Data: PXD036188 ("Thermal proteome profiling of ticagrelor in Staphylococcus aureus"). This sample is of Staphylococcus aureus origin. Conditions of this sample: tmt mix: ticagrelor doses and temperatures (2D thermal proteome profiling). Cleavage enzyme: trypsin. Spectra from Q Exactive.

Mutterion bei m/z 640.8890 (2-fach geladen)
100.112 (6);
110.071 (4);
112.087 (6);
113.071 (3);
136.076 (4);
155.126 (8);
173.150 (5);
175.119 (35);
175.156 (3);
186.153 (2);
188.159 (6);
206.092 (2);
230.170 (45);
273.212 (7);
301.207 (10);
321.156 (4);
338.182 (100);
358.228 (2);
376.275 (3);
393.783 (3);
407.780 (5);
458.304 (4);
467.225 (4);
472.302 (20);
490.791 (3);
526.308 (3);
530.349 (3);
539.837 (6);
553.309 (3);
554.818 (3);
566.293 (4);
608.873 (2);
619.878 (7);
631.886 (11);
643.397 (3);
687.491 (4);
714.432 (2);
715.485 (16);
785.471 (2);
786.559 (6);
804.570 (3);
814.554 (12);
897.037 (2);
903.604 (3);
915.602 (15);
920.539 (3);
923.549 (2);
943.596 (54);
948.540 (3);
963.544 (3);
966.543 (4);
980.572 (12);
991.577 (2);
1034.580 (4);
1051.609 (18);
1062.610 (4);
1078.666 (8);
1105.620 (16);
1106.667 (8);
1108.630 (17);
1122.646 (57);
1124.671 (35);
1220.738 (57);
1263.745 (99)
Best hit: [TMT6plex]-AGK[TMT6plex]VEYR (almost certain)
Chemical formula: C52[13C]8H99N13[15N]2O15
Mass error: -1.5 ppm
Bond coverage: 6 of 6
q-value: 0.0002
Protein: Large ribosomal subunit protein uL1 (rplA, P66091)
Protein positions: 158-164
Neutral mass: 1279.763 Da
Ions assigned: 112.087 is imm(R-NH3), 136.076 is imm(Y), 175.119 is y1, 230.170 is whole tag, 273.212 is a1, 301.207 is b1, 321.156 is y2-NH3, 338.182 is y2, 358.228 is b2, 407.780 is b4++, 467.225 is y3, 472.302 is b5++, 490.791 is y6++, 566.293 is y4, 631.886 is precursor-H2O++, 643.397 is internal-GK[TMT6plex]VE, 687.491 is a3, 715.485 is b3, 786.559 is a4, 814.554 is b4, 915.602 is a5, 923.549 is y5, 943.596 is b5, 963.544 is y6-NH3, 980.572 is y6, 1078.666 is a6, 1106.667 is b6